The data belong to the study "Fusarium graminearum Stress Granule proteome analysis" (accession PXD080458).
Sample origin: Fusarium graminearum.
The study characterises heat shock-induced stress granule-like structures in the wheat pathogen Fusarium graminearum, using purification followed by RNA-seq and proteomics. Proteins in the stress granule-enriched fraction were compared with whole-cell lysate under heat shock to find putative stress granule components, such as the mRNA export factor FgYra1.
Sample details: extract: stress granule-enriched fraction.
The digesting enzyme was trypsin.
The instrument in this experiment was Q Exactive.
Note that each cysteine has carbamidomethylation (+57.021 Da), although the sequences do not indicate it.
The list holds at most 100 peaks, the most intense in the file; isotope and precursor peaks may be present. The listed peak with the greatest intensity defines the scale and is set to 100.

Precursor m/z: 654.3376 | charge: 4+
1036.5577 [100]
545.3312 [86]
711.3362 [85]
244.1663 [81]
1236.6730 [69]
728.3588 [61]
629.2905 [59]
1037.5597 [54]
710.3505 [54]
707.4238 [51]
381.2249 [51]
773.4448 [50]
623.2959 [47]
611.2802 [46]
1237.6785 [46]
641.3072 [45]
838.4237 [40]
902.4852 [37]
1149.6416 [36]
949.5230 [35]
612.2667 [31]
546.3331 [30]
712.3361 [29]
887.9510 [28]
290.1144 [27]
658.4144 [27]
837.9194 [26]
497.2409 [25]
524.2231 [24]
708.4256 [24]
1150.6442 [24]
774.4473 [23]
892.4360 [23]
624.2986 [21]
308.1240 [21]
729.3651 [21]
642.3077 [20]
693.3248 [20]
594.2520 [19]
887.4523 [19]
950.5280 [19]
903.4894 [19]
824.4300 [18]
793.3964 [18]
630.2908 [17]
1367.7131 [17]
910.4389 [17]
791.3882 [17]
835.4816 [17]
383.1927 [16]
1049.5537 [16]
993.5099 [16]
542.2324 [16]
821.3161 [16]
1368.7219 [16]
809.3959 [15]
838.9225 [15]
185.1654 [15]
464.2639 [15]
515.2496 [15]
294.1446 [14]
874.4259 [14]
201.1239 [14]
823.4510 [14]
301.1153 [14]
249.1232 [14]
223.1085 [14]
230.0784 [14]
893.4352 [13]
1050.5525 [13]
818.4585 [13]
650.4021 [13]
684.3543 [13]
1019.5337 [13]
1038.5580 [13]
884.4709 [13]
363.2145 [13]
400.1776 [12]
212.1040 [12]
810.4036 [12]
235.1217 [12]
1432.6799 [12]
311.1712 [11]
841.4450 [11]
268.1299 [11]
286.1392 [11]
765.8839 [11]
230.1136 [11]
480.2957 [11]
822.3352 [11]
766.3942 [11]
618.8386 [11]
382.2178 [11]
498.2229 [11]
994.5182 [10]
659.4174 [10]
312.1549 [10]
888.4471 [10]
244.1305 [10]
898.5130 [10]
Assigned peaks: 244.1663 -> y2 +PK, 381.2249 -> y3 +H, 480.2957 -> y4 +V, 650.4021 -> y6 +GL, 707.4238 -> y7 +G, 835.4816 -> y8 +Q, 949.5230 -> y9 +N, 1036.5577 -> y10 +S, 1149.6416 -> y11 +L, 1236.6730 -> y12 +S, 618.8386 -> y12(2+), 1367.7131 -> y13 +M, 684.3543 -> y13(2+), 765.8839 -> y14(2+) +Y, 837.9194 -> y16(2+) +GS, 887.4523 -> y17(2+) +V, 230.1136 -> b2 +QT, 515.2496 -> b5 +VAD, 629.2905 -> b6 +N, 728.3588 -> b7 +V, 841.4450 -> b8 +L, 363.2145 -> y3-18, 818.4585 -> y8-17, 1019.5337 -> y10-17, 212.1040 -> b2-18, 311.1712 -> b3-18, 312.1549 -> b3-17, 383.1927 -> b4-17, 497.2409 -> b5-18, 498.2229 -> b5-17, 611.2802 -> b6-18, 612.2667 -> b6-17, 710.3505 -> b7-18, 711.3362 -> b7-17, 201.1239 -> internal-TV, 230.0784 -> internal-DN, 235.1217 -> internal-HP, 244.1305 -> internal-VGS, 286.1392 -> internal-VAD, 290.1144 -> internal-GSY-18, 301.1153 -> internal-ADN, 308.1240 -> internal-GSY, 630.2908 -> b6 13C, 708.4256 -> y7 13C, 712.3361 -> b7-17 13C, 729.3651 -> b7 13C, 838.4237 -> y16(2+) 13C, 838.9225 -> y16(2+) 13C2, 887.9510 -> y17(2+) 13C, 888.4471 -> y17(2+) 13C2, 950.5280 -> y9 13C, 1037.5597 -> y10 13C, 1038.5580 -> y10 13C2, 1150.6442 -> y11 13C, 1237.6785 -> y12 13C, 1368.7219 -> y13 13C
Top candidate: QTVADNVLVGSYMSLSNQGGLVHPK (confidence 99%)
Modifications: none; Formula: C113H184N32O37S; Calculated mass: 2613.3221 Da; Intensity explained: 63%; Backbone bonds with an ion: 18 of 24; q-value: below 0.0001; Protein match: Eukaryotic translation initiation factor 6 (TIF6, A0A2H3HAV9); Species: Gibberella zeae